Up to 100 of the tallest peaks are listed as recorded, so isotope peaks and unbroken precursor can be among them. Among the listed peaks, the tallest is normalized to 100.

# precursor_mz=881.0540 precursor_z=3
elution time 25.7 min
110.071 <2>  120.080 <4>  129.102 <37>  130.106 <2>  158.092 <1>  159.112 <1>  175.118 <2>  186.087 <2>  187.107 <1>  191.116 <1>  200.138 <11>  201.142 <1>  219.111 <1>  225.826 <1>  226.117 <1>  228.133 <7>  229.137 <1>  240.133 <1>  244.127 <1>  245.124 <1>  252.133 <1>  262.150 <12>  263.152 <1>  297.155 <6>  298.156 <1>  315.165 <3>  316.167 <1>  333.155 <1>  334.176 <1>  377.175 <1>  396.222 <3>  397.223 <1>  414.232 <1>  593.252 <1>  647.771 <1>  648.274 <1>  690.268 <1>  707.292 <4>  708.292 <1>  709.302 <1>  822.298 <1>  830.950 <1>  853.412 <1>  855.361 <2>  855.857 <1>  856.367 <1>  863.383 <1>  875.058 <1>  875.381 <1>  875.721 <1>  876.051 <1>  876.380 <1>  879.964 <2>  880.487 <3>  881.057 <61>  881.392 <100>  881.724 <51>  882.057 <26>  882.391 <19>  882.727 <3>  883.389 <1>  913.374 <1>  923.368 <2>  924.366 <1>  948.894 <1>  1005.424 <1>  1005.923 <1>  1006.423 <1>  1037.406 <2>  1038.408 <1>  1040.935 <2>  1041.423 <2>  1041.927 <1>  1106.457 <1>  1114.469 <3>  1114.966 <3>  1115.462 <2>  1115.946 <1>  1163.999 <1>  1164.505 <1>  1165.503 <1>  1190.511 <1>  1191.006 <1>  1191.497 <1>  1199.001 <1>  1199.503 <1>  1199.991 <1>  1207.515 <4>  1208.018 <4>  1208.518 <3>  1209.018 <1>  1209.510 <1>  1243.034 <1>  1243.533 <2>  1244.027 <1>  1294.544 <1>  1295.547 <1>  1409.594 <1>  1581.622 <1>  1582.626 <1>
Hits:
#1 [Carbamidomethyl]-VASVFANADKGDDEKNTDNSEDSR, high
Mods: carbamidomethylation on the N-terminus | Molecular formula: C105H165N33O47 | Precursor error: -5.1 ppm | Share of listed intensity explained: 90% | Backbone bonds with an ion: 17 of 23 | Source protein: Protein polybromo-1 (PBRM1, Q86U86) | Protein's organism: Homo sapiens | Neutral mass: 2640.140 Da | Residues whose order the peaks leave open: N7-D9, G11-D12, E14-K15, T17-D18, S20-E21
Fragment assignments:
175.118: y1
262.150: y2
377.175: y3
593.252: y5
707.292: y6
923.368: y8
1037.406: y9
1294.544: y11
647.771: y11(2+)
1409.594: y12
1581.622: y14
855.361: y15(2+)
1005.424: y18(2+)
1040.935: y19(2+)
1114.469: y20(2+)
1163.999: y21(2+)
1207.515: y22(2+)
1243.034: y23(2+)
228.133: b2
315.165: b3
414.232: b4
1190.511: b22(2+)
158.092: y1-NH3
245.124: y2-NH3
690.268: y6-NH3
1199.001: y22-NH3(2+)
297.155: b3-H2O
396.222: b4-H2O
129.102: a1
200.138: a2
875.058: prec-H2O(3+)
875.381: prec-NH3(3+)
881.057: prec(3+)
159.112: int. SV-CO
186.087: int. AN
187.107: int. SV
191.116: int. FA-CO
219.111: int. FA
244.127: int. DK
333.155: int. FAN
334.176: int. SVF
120.080: imm. F
130.106: a1 13C
201.142: a2 13C
229.137: b2 13C
263.152: y2 13C
298.156: b3-H2O 13C
316.167: b3 13C
397.223: b4-H2O 13C
648.274: y11(2+) 13C
708.292: y6 13C
709.302: y6 13C2
855.857: y15(2+) 13C
875.721: prec-NH3(3+) 13C
876.051: prec-NH3(3+) 13C2
876.380: prec-NH3(3+) 13C3
881.392: prec(3+) 13C
881.724: prec(3+) 13C2
882.057: prec(3+) 13C3
924.366: y8 13C
1005.923: y18(2+) 13C
1006.423: y18(2+) 13C2
1038.408: y9 13C
1114.966: y20(2+) 13C
1115.462: y20(2+) 13C2
1164.505: y21(2+) 13C
1191.006: b22(2+) 13C
1191.497: b22(2+) 13C2
1199.503: y22-NH3(2+) 13C
1208.018: y22(2+) 13C
1208.518: y22(2+) 13C2
1209.018: y22(2+) 13C3
1243.533: y23(2+) 13C
1244.027: y23(2+) 13C2
1295.547: y11 13C
1582.626: y14 13C

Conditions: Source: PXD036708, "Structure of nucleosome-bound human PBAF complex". Organism of origin: Homo sapiens. Structural study of the recombinant 13-subunit human PBAF chromatin remodeling complex bound to an in vitro acetylated nucleosome in the ADP-BeF3 state. Cross-linking mass spectrometry of the PBAF-nucleosome complex supported cryo-EM model building; the three runs are repeat injections of one cross-linked sample. Protein cleavage by trypsin. The spectra come from Q Exactive, and fragmentation was by HCD.